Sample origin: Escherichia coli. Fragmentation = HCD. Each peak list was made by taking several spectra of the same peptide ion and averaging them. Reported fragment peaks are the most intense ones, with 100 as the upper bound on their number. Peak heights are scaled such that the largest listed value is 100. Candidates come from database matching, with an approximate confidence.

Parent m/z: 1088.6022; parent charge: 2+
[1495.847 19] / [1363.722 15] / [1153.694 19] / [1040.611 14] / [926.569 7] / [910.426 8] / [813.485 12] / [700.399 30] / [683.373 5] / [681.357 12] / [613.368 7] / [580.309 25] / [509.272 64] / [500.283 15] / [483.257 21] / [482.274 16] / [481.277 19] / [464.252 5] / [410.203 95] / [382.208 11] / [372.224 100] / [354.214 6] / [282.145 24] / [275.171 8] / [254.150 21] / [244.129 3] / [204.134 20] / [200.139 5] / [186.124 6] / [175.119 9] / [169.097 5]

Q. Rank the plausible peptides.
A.
- Q(pyro)GIQVATGDGILNLLSLQPAGK (99%)

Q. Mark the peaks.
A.
204.13,y2+ +GK
275.17,y3+ +A
372.22,y4+ +P
500.28,y5+ +Q
613.37,y6+ +L
700.40,y7+ +S
813.49,y8+ +L
926.57,y9+ +L
1040.61,y10+ +N
1153.69,y11+ +L
1495.85,y15+
282.15,b3+ +Q(pyro)GI
410.20,b4+ +Q
509.27,b5+ +V
580.31,b6+ +A
681.36,b7+ +T
910.43,b10+ +GDG
1363.72,b14+
186.12,y2-H2O+
354.21,y4-H2O+
483.26,y5-NH3+
683.37,y7-NH3+
254.15,a3+
382.21,a4+
481.28,a5+
169.10,int PA